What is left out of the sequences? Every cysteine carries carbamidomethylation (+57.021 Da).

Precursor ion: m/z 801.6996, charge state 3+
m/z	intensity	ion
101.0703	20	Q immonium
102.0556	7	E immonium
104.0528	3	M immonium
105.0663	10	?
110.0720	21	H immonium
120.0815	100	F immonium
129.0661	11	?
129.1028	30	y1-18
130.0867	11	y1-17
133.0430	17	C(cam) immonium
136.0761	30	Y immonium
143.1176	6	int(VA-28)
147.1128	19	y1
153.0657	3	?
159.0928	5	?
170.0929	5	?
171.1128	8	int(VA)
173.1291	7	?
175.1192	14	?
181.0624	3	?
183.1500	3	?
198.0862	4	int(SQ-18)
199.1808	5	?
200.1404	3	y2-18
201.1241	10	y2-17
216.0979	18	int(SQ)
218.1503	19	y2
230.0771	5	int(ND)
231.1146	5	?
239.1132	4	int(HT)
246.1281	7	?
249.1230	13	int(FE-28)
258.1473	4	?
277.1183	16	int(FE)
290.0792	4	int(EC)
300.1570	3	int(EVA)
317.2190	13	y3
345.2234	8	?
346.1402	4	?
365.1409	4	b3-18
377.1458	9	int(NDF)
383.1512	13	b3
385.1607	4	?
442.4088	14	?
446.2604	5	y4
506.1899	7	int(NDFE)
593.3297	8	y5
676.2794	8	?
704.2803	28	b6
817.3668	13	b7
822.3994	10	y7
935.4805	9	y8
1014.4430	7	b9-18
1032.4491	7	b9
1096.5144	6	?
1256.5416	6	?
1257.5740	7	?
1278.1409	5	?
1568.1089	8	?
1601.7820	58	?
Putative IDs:
1. NMHTGYLSQFECINDFEVAK [firm]
Formula: C105H155N27O34S2
Matched intensity: 71%
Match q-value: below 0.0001
Protein match: N-acetyltransferase domain-containing protein (FUT82_12740, A0A0B7GXI5)
Protein positions: 85-104
Residues the ladder does not order: N1-H3, T4-Y6, S8-Q9, F10-C12, N14-D15

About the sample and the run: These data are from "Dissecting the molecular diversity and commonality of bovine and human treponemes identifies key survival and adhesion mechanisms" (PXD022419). The sample: material: cell pellet. enzyme=trypsin. What were the spectra measured on? Q Exactive.